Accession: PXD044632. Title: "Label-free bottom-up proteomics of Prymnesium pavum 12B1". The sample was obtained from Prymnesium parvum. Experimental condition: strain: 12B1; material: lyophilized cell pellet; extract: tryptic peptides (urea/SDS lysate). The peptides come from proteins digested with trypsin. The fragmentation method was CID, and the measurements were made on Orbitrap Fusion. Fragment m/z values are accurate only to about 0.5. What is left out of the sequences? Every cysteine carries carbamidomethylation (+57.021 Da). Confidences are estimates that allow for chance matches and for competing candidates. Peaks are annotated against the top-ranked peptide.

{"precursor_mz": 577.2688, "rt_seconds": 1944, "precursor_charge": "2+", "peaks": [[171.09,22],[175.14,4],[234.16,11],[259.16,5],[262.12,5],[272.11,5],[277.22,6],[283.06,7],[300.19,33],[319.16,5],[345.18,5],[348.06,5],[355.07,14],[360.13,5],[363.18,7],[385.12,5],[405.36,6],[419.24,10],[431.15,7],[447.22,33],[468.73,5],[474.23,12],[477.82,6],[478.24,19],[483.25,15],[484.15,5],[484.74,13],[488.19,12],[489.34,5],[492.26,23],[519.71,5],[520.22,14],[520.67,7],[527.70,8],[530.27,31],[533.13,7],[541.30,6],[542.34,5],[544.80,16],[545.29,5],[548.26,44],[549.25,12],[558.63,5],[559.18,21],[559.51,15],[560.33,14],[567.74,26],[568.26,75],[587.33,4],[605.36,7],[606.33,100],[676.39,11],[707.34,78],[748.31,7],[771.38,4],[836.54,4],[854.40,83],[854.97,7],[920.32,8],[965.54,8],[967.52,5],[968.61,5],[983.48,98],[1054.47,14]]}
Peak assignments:
234.16	y2 +SK
363.18	y3 +E
478.24	y4 +D
549.25	y5 +A
606.33	y6 +G
707.34	y7 +T
854.40	y8 +F
983.48	y9 +E
492.26	y9++
1054.47	y10 +A
171.09	b2 +VA
300.19	b3 +E
447.22	b4 +F
548.26	b5 +T
605.36	b6 +G
676.39	b7 +A
920.32	b9 +DE
483.25	y9-H2O++
530.27	b5-H2O
587.33	b6-H2O
272.11	a3
419.24	a4
568.26	parent-H2O++
Interpretation: VAEFTGADESK, probability 0.99
Bonds covered: 9 of 10 | From protein: Thioredoxin domain-containing protein (AB1Y20_017319, A0AB34JM49)